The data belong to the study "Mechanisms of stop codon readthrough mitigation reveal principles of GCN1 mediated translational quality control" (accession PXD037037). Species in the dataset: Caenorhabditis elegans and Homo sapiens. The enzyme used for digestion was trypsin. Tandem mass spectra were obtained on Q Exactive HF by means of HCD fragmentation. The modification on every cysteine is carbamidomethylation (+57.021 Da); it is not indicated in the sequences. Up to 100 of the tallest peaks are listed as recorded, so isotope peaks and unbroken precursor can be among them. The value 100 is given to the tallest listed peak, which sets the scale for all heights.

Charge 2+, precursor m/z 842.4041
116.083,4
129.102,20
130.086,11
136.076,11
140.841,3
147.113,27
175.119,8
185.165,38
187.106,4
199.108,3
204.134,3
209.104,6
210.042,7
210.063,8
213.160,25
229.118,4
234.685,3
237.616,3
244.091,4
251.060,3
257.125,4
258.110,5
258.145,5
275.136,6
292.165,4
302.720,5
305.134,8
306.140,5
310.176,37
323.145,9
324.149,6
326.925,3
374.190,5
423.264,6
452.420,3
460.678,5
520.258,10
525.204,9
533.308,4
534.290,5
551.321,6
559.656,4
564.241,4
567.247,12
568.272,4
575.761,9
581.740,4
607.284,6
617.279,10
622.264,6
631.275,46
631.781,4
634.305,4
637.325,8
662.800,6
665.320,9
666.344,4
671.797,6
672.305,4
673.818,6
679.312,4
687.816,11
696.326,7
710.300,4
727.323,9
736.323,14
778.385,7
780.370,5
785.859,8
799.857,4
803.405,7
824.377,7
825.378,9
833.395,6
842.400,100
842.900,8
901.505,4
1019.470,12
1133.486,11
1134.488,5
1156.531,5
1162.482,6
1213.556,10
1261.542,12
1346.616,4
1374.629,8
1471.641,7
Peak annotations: 147.113 y1; 310.176 y2; 423.264 y3; 551.321 y4; 666.344 y5; 803.405 y6; 1019.470 y8; 1156.531 y9; 1213.556 y10; 607.284 y10++; 671.797 y11++; 1471.641 y12; 736.323 y12++; 785.859 y13++; 213.160 b2; 665.320 b6; 1133.486 b10; 567.247 b10++; 1261.542 b11; 631.275 b11++; 1374.629 b12; 687.816 b12++; 129.102 y1-H2O; 130.086 y1-NH3; 292.165 y2-H2O; 533.308 y4-H2O; 534.290 y4-NH3; 662.800 y11-H2O++; 727.323 y12-H2O++; 622.264 b11-H2O++; 679.312 b12-NH3++; 185.165 a2; 637.325 a6; 833.395 prec-H2O++; 842.400 prec++; 229.118 internal VE; 244.091 internal DQ; 136.076 imm Y; 631.781 b11++ isotope; 672.305 y11++ isotope; 842.900 prec++ isotope; 1134.488 b10 isotope
Best candidate: LVEEGHSEHDQIYK, 99%
Chemical formula: C73H110N20O26
Calculated monoisotopic mass: 1682.7900 Da
Error: +2.2 ppm
Matched intensity: 69%
Bond coverage: 12 of 13
Protein match: Spectrin alpha chain (spc-1, Q21408)
Measured neutral mass: 1682.794 Da
Residues the ladder does not order: S7-E8